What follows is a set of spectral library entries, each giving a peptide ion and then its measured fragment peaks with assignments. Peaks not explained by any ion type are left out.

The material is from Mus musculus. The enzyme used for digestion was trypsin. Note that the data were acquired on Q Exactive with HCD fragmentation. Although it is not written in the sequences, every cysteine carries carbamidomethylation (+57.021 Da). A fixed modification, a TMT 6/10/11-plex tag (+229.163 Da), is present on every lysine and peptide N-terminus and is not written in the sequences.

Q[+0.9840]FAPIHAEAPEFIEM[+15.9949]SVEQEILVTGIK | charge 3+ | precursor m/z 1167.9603
110.072	45	Imm-H
120.081	14	Imm-F
199.108	7	int(PE-CO)
227.103	48	int(PE)
230.171	95	intact tag
240.098	7	int(EQ-H2O)
258.108	6	int(EQ)
331.219	7	a1+
359.212	35	b1+
374.172	8	int(PEF)
376.276	100	y1+
462.761	13	b6++
489.362	7	y2+
498.278	12	b7++
506.281	6	b2+
546.383	40	y3+
562.801	22	b8++
577.318	55	b3+
598.319	33	b9++
647.430	60	y4+
759.457	8	a5+
787.453	34	b5+
841.450	11	b13++
859.582	26	y6+
924.512	8	b6+
1101.699	7	y8+
1195.628	29	b9+
Chance of being right: 95%

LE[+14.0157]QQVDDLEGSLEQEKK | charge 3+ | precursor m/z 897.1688
230.170	100	intact tag
243.134	3	int(LE)
254.114	3	int(E[+14.0157]Q-H2O)
272.124	3	int(E[+14.0157]Q)
315.260	19	a1+
330.130	4	int(VDD)
343.255	38	b1+
367.271	14	y2++
376.276	23	y1+
458.319	4	a2+
486.313	31	b2+
495.822	14	y4++
560.343	7	y5++
586.377	6	a3+
614.372	22	b3+
616.885	5	y6++
660.402	5	y7++
688.911	17	y8++
714.435	6	a4+
733.534	11	y2+
742.431	24	b4+
753.435	3	y9++
809.976	13	y10++
813.502	3	a5+
841.500	11	b5+
862.576	7	y3+
867.489	8	y11++
891.164	3	p-H2O+++
891.497	7	p-NH3+++
925.004	3	y12++
956.526	17	b6+
974.531	3	y13++
990.637	8	y4+
1071.554	29	b7+
1119.679	6	y5+
1184.637	5	b8+
1232.765	3	y6+
1313.684	5	b9+
1376.821	6	y8+
1505.857	3	y9+
Chance of being right: 90%